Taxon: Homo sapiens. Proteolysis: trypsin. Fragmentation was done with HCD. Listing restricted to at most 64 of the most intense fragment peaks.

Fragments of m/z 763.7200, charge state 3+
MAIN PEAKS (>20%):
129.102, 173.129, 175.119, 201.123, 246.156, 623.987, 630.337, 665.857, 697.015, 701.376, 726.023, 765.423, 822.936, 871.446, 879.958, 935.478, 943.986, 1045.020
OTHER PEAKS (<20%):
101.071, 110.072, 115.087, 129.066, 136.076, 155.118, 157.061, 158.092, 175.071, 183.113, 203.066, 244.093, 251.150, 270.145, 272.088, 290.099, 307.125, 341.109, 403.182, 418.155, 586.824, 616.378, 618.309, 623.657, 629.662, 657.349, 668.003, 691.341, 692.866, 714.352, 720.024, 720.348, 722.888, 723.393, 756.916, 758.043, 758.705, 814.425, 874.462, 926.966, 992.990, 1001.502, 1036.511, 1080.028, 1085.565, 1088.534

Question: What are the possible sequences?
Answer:
1. LSSDQNDKAASAAREELKEAR - confident, 99%

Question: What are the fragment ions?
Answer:
* 175.119 = y1+ +R
* 246.156 = y2+ +A
* 616.378 = y5+ +LKE
* 874.462 = y7+ +EE
* 586.824 = y10++ +AAR
* 630.337 = y11++ +S
* 665.857 = y12++ +A
* 701.376 = y13++ +A
* 765.423 = y14++ +K
* 822.936 = y15++ +D
* 879.958 = y16++ +N
* 943.986 = y17++ +Q
* 1001.502 = y18++ +D
* 668.003 = y18+++
* 1045.020 = y19++ +S
* 697.015 = y19+++
* 1088.534 = y20++ +S
* 726.023 = y20+++
* 201.123 = b2+ +LS
* 403.182 = b4+ +SD
* 158.092 = y1-NH3+
* 657.349 = y12-NH3++
* 692.866 = y13-NH3++
* 756.916 = y14-NH3++
* 814.425 = y15-NH3++
* 871.446 = y16-NH3++
* 935.478 = y17-NH3++
* 992.990 = y18-NH3++
* 1036.511 = y19-NH3++
* 1080.028 = y20-NH3++
* 183.113 = b2-H2O+
* 270.145 = b3-H2O+
* 173.129 = a2+
* 758.043 = precursor-NH3+++
* 157.061 = SS-H2O internal
* 175.071 = SS internal
* 203.066 = SD internal
* 244.093 = DQ internal
* 272.088 = SSD-H2O internal
* 290.099 = SSD internal
* 418.155 = SSDQ internal
* 101.071 = imm. Q